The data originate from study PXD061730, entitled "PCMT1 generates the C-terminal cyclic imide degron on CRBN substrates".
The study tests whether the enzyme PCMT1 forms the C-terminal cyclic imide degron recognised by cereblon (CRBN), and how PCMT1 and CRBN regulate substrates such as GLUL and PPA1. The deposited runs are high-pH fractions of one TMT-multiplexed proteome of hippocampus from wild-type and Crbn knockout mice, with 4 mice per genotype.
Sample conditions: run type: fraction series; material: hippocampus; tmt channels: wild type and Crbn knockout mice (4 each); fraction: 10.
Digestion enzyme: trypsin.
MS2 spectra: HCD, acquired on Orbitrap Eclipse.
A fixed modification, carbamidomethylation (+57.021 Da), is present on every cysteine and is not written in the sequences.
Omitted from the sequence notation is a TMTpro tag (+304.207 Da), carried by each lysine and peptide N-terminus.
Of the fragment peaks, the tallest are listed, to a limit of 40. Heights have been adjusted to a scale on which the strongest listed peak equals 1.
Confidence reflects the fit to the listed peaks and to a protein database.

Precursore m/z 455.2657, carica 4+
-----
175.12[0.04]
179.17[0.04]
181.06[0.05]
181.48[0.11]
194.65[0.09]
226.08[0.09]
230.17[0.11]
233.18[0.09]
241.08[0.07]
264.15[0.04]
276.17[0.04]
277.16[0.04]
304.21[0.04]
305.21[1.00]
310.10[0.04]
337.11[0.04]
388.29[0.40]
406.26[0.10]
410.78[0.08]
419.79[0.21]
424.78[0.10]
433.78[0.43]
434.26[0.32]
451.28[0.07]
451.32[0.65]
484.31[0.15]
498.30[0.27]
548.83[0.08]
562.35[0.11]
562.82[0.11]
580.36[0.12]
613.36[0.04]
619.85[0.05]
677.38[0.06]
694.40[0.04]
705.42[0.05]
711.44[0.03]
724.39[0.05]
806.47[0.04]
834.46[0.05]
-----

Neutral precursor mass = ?
That works out to 1817.034 Da: (m/z − 1.00728) × 4.

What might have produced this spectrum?
EKEENEK
P(correct): 0.98
Close rivals: -

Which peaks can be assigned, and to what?
  305.21 tag ion
  406.26 a(1)
  424.78 b(2)-H2O++
  433.78 b(2)++
  434.26 b(1)
  451.32 y(1)
  498.30 b(3)++
  562.35 y(2)-H2O
  562.82 b(4)++
  580.36 y(2)
  619.85 b(5)++
  677.38 y(3)-NH3
  694.40 y(3)

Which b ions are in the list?
b1, b2, b3, b4 and b5.

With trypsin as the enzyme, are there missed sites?
Cleavage was missed after K2, for a total of 1.

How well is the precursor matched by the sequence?
Referenced to the computed m/z of 455.2661, the error is -0.8 ppm.